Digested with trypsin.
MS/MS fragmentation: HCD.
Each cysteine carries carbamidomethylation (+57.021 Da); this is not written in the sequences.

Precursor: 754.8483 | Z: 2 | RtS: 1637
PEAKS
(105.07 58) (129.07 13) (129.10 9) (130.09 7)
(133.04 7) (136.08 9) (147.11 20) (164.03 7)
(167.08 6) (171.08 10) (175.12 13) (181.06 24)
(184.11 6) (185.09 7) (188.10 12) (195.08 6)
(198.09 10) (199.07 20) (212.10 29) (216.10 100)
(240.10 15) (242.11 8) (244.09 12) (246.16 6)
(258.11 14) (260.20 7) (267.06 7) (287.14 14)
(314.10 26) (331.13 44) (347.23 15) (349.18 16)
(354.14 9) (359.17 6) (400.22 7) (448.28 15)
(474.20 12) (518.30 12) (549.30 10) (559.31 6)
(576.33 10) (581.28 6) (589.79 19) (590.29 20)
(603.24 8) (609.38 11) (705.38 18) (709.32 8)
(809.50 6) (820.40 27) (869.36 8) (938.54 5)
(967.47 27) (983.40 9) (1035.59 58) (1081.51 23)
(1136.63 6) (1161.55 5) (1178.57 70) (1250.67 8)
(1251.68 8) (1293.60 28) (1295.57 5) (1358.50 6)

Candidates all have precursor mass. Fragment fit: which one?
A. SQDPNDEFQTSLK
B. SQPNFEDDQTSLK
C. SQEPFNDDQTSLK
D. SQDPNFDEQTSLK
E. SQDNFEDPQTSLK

Best fit: D
Matches (b and y ions) = 12 for A, 7 for B, 7 for C, 14 for D and 10 for E.

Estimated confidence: 0.99
Fragment assignments: 129.10 is y(1)-H2O, 130.09 is y(1)-NH3, 147.11 is y(1), 184.11 is PN-CO internal, 188.10 is a(2), 198.09 is b(2)-H2O, 199.07 is b(2)-NH3, 212.10 is PN internal, 216.10 is b(2), 240.10 is EQ-H2O internal, 244.09 is QD internal, 258.11 is EQ internal, 260.20 is y(2), 314.10 is b(3)-NH3, 331.13 is b(3), 347.23 is y(3), 359.17 is PNF internal, 448.28 is y(4), 474.20 is DPNF internal, 559.31 is y(5)-NH3, 576.33 is y(5), 581.28 is y(10)-NH3 2+, 589.79 is y(10) 2+, 590.29 is y(10) 2+ isotope, 603.24 is PNFDE internal, 705.38 is y(6), 820.40 is y(7), 967.47 is y(8), 1081.51 is y(9), 1161.55 is y(10)-NH3, 1178.57 is y(10), 1293.60 is y(11)
Probable second peptide in the scan: NTAIYSQESCQNCCSISSR, 3+, precursor 755.65. Ions: 175.12 is y(1), 287.14 is b(3), 349.18 is y(3), 400.22 is b(4), 549.30 is y(5), 869.36 is y(7), 983.40 is y(8)